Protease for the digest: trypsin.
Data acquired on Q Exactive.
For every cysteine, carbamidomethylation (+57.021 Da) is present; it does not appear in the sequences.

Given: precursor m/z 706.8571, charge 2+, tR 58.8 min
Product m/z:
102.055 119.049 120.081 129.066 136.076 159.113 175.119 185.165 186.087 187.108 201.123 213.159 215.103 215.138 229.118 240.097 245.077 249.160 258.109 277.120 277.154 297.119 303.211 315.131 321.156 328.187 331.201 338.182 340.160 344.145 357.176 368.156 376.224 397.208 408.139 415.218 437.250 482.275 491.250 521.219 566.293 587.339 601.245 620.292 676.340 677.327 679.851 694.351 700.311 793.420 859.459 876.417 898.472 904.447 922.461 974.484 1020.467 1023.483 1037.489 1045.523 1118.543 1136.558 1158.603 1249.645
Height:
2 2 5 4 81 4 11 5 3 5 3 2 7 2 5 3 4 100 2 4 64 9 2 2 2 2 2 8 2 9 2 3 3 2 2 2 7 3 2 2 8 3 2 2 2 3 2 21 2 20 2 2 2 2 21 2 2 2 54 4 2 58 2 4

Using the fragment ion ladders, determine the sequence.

The precursor is at m/z 706.8571, its charge is 2+, and its neutral mass is 1411.700 Da.

Stepping through the y ions from the C-terminus, beginning from water plus a proton (19.018):
y1 175.119: +156.101 = R
y2 338.182: +163.063 = Y
y3 437.250: +99.068 = V
y4 566.293: +129.043 = E
y5 694.351: +128.058 = Q
y6 793.420: +99.069 = V
y7 922.461: +129.041 = E
y8 1037.489: +115.028 = D
y9 1136.558: +99.069 = V
y10 1249.645: +113.087 = L/I
MH+ - last y ion: 163.06 = Y

b series, N-terminal residue first, counted from a proton (1.007):
b2 277.154: +276.147 = tentatively L/I + Y, order unknown
b3 376.224: +99.070 = V
b4 491.250: +115.026 = D
b5 620.292: +129.042 = E

The peptide comes out as YLVDEVQEVYR, calculated mass 1411.698 Da. The mass differences alone cannot distinguish L from I.

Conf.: 99%
Matched peaks: 249.160: a2 | 136.076: Y immonium | 277.154: b2 | 1136.558: y9 | 1037.489: y8 | 694.351: y5 | 922.461: y7 | 793.420: y6 | 175.119: y1 | 344.145: int VDE | 566.293: y4 | 338.182: y2 | 437.250: y3 | 215.103: int VD | 185.165: int LV-28 | 187.108: int VD-28 | 229.118: int EV | 245.077: int DE | 1249.645: y10 | 201.123: int EV-28 | 376.224: b3 | 677.327: y5-17 | 213.159: int LV | 357.176: int EVQ | 904.447: y7-18 | 620.292: b5 | 102.055: E immonium | 1020.467: y8-17 | 491.250: b4 | 321.156: y2-17 | 1118.543: y9-18 | 328.187: int LVD | 676.340: y5-18
Likely co-fragmented peptide: EQGALEGQFLADQADIEKR, charge 3, m/z 706.69; its peaks: 258.109: b2 | 303.211: y2 | 315.131: b3 | 859.459: y7 | 974.484: y8 | 1045.523: y9 | 1158.603: y10